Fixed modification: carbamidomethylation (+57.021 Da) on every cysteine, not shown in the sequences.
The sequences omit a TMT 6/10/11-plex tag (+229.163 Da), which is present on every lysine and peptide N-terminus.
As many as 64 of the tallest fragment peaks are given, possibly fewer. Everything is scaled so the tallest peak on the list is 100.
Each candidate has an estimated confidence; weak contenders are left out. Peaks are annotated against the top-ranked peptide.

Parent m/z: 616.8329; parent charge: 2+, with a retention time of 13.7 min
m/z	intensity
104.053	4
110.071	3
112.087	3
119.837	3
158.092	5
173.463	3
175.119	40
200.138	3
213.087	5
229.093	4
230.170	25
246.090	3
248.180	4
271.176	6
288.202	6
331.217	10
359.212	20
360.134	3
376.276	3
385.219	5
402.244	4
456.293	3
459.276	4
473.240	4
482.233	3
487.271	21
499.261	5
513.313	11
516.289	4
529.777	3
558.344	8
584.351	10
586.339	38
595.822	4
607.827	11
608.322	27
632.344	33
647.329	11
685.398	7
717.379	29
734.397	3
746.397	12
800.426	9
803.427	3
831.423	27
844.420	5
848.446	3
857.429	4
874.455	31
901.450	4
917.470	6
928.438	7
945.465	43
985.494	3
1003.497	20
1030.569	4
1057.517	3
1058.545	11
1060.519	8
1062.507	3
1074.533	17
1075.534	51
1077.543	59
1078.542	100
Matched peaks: 175.12 y1 +R | 288.20 y2 +I | 402.24 y3 +N | 516.29 y4 +N | 647.33 y5 +M | 746.40 y6 +V | 874.46 y7 +Q | 359.21 b1 +E | 487.27 b2 +Q | 586.34 b3 +V | 717.38 b4 +M | 831.42 b5 +N | 945.47 b6 +N | 1058.55 b7 +I | 158.09 y1-NH3 | 271.18 y2-NH3 | 385.22 y3-NH3 | 499.26 y4-NH3 | 857.43 y7-NH3 | 928.44 b6-NH3 | 331.22 a1 | 459.28 a2 | 558.34 a3 | 803.43 a5 | 917.47 a6 | 607.83 p-H2O^2 | 608.32 p-NH3^2 | 229.09 internal NN | 246.09 internal MN | 360.13 internal MNN | 104.05 Imm-M | 112.09 Imm-R-NH3 | 230.17 whole tag
Peptide call: EQVMNNIR (confident, 99%)
Precursor mass error: -2.7 ppm
Share of listed intensity explained: 53%
Bonds covered: 7 of 7
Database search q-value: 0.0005
Stretches of unproven order: none

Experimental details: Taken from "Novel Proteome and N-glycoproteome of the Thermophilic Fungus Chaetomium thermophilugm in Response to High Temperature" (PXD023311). In terms of species, the sample is from Thermochaetoides thermophila. enzyme=trypsin. The peptide ions were fragmented by HCD; the mass spectrometer was Q Exactive Plus.